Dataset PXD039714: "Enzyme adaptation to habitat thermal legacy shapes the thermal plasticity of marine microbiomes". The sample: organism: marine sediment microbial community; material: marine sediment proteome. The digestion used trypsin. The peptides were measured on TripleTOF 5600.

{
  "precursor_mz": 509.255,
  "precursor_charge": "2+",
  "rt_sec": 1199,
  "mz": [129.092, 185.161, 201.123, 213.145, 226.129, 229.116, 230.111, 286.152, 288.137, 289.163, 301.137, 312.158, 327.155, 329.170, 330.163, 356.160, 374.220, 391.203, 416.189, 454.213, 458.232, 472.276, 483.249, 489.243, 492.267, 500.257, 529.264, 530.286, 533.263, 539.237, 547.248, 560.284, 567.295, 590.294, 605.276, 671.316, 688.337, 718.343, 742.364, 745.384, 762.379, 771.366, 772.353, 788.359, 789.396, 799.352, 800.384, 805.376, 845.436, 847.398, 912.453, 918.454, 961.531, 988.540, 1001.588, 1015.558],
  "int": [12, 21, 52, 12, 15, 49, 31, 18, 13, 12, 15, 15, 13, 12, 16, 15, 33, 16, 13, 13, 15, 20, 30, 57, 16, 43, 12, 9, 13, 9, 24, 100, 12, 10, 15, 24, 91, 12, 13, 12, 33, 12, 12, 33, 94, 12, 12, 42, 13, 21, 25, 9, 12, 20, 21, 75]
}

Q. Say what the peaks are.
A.
y3 374.22
y4 489.24
y5 560.28
y6 688.34
y7 789.40
b2 229.12
b3 330.16
b4 458.23
b5 529.26
y2-NH3 286.15
y6-NH3 671.32
y7-H2O 771.37
y7-NH3 772.35
b3-H2O 312.16
a2 201.12

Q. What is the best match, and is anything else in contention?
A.
  DLTQADAQR, probability 0.98

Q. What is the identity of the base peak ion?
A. The ion at m/z 560.284 is y5, corresponding to the last 5 residues (ADAQR), charge 1+.

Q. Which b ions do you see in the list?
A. b2, b3, b4 and b5.

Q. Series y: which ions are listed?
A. y3, y4, y5, y6 and y7.